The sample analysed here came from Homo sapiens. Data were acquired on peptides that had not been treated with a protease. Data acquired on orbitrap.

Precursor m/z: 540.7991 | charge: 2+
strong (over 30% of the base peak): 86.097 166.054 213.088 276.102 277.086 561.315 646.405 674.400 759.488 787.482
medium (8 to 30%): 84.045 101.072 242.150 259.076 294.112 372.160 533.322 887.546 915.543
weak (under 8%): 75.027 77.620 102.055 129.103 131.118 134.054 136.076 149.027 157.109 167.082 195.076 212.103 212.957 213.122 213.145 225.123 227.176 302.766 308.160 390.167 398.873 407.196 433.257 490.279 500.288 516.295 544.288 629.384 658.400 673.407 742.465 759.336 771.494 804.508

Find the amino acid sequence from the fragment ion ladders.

The 2+ precursor at m/z 540.7991 corresponds to a neutral mass of 1079.584 Da.

y series, C-terminal end first, starting from the mass of water plus a proton (19.018):
y1 166.054: +147.036 = M(+15.99)
y2 294.112: +128.058 = Q
y3 407.196: +113.084 = L/I
End of the y ladder to MH+: 673.39 = residues not identified by this step

b ladder, starting at 1.007 for a proton, read from the N-terminus:
b(n) 433.257: +432.250 = residues not identified by this step
b(n) 490.279: +57.022 = G
b(n) 561.315: +71.036 = A
b(n) 674.400: +113.085 = L/I
b(n) 787.482: +113.082 = L/I
b(n) 915.543: +128.061 = Q
Interval from the last b ion to the full peptide (MH+ less H2O): 147.04 = M(+15.99)

What the steps support is [gap 432.250]GALLQM[Oxidation]; they leave the rest open. I and L are not distinguished.

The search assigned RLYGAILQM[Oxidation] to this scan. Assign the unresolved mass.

432.250 = RLY (calculated 432.249)
The whole peptide comes to 1079.580 Da, against 1079.584 measured.

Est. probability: 98%
Peak assignments: 84.045 = imm(Q-NH3) | 86.097 = imm(L/I) | 101.072 = imm(Q) | 102.055 = y1-CH4SO | 136.076 = imm(Y) | 166.054 = y1 | 227.176 = internal IL | 242.150 = internal LQ | 276.102 = y2-H2O | 277.086 = y2-NH3 | 294.112 = y2 | 390.167 = y3-NH3 | 407.196 = y3 | 433.257 = b3 | 490.279 = b4 | 533.322 = a5 | 544.288 = b5-NH3 | 561.315 = b5 | 646.405 = a6 | 674.400 = b6 | 759.488 = a7 | 787.482 = b7 | 887.546 = a8 | 915.543 = b8